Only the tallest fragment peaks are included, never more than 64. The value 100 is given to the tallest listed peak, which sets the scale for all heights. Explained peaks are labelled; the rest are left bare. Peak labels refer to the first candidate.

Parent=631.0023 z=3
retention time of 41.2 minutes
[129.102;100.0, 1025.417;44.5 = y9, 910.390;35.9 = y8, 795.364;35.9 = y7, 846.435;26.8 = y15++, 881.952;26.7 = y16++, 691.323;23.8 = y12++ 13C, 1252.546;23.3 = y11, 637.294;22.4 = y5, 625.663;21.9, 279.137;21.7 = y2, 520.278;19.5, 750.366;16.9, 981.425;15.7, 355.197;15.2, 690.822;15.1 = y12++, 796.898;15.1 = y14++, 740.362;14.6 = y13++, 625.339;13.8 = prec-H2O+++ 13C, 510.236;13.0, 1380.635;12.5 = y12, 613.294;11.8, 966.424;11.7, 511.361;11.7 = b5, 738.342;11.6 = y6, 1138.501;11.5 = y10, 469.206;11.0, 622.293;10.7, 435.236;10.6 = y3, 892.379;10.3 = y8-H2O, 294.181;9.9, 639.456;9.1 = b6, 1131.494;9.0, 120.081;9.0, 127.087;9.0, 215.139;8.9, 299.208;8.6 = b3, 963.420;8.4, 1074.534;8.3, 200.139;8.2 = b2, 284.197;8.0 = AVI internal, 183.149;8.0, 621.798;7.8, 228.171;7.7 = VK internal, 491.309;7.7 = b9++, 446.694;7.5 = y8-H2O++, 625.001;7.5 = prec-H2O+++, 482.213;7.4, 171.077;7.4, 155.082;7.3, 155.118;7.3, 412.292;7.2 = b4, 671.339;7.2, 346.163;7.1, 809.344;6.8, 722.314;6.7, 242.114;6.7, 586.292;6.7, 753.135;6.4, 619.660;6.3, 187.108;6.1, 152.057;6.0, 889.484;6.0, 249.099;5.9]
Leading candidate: KAVIVKNIDDGTSDRPY (prob. 0.99)
Chemical formula: C82H135N23O28; Mass error: +0.2 ppm; Share of listed intensity explained: 51%; Bonds covered: 14 of 16; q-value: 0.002; Organism: Homo sapiens; Order taken from the database: S13-D14, P16-Y17

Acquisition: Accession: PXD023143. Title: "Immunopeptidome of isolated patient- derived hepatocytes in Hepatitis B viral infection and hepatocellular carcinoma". The material is from Homo sapiens. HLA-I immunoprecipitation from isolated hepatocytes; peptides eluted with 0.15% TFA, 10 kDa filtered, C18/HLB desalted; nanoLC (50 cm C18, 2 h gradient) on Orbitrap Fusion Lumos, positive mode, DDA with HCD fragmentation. Sample details: extract: HLA-I bound peptides (immunoprecipitation). Data were acquired on peptides that had not been treated with a protease. For these measurements the instrument was Orbitrap Fusion Lumos and fragmentation was done by HCD.